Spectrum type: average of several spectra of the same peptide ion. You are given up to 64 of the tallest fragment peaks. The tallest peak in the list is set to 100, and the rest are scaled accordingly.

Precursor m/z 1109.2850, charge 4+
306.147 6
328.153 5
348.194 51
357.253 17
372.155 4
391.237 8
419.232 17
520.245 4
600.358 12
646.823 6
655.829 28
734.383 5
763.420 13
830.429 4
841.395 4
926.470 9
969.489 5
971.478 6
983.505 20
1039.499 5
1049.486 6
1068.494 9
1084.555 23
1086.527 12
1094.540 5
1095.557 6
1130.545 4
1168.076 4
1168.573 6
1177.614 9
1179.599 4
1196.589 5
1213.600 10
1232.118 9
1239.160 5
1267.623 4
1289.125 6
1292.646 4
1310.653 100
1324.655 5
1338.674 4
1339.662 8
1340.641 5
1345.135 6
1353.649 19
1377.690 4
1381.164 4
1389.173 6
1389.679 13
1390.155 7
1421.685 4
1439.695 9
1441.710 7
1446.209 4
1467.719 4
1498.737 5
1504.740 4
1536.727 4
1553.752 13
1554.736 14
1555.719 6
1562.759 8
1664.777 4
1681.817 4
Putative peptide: YAIAPAFTWRPDDKTNFTFLSYFQNEPETGYYGWLPK - 90%
Cleavages seen: 14 of 36
Organism: Escherichia coli
Fragment assignments:
* 328.153 = internal PET
* 348.194 = b3+
* 357.253 = y3+
* 372.155 = internal QNE
* 391.237 = a4+
* 419.232 = b4+
* 600.358 = y5+
* 646.823 = y11-H2O++
* 655.829 = y11++
* 763.420 = y6+
* 841.395 = y14++
* 983.505 = y8+
* 1084.555 = y9+
* 1086.527 = y27+++
* 1177.614 = b10+
* 1213.600 = y10+
* 1292.646 = y11-H2O+
* 1310.653 = y11+
* 1421.685 = y12-H2O+
* 1439.695 = y12+
* 1504.740 = b13+
* 1536.727 = y13-NH3+
* 1553.752 = y13+
* 1554.736 = y13+ isotope
* 1555.719 = y13+ 2nd isotope
* 1562.759 = b26++
* 1664.777 = y14-NH3+

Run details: Origin (species): Escherichia coli. The technique used to fragment the peptides was HCD.